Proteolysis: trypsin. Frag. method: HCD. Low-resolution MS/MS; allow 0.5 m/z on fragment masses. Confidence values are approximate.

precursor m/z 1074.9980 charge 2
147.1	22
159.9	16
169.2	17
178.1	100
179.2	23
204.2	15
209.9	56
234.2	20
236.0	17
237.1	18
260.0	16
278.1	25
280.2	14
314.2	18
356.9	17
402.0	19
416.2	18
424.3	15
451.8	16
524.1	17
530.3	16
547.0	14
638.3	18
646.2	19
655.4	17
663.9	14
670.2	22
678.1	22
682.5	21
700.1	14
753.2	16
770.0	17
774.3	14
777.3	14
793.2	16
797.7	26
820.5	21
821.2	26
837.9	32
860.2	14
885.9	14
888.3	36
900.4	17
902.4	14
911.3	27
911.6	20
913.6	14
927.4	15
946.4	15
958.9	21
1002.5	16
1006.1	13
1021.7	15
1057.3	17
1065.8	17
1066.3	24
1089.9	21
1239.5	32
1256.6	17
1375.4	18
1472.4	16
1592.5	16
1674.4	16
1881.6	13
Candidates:
1. KTSQLTDHSEETNSDELSK [high]
Calculated mass: 2147.9818 Da; Backbone bonds with an ion: 6 of 18; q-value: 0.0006; Stretches of unproven order: K1-D7, S9-E11, T12-N13, S14-L17
Marked peaks: y1 at 147.1; y2 at 234.2; a5 at 530.3; y6 at 678.1; b7 at 774.3; b8 at 911.3; precursor-H2O(2+) at 1065.8; b11-NH3 at 1239.5; b11 at 1256.6; y12 at 1375.4